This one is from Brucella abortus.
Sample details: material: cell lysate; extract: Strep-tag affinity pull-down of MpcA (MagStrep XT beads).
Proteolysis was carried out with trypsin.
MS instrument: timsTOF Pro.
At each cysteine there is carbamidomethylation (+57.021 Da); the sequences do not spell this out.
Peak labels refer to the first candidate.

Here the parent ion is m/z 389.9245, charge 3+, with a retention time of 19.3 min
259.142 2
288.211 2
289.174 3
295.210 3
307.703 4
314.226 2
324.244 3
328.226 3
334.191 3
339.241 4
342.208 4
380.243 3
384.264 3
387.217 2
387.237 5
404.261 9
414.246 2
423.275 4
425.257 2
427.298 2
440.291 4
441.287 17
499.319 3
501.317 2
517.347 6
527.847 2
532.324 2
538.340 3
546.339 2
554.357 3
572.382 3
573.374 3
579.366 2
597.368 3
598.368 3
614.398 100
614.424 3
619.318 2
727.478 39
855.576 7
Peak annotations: 259.14 y2-NH3, 307.70 y5²⁺, 339.24 internal KLP, 387.24 y3-NH3, 404.26 y3, 423.28 b5-H2O, 441.29 b5, 517.35 y4, 527.85 y10²⁺, 554.36 b6, 597.37 y5-NH3, 614.40 y5, 727.48 y6, 855.58 y7
First choice: LGAAKLPIKTR
Match confidence: 0.99
Lower-ranked matches: none in contention
PTMs: none
Chemical formula: C53H98N16O13
Precursor error: +1.5 ppm
Intensity explained: 75%
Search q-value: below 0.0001
From protein: Large ribosomal subunit protein uL16 (rplP, P0C0Z3)
Position in protein: 120-130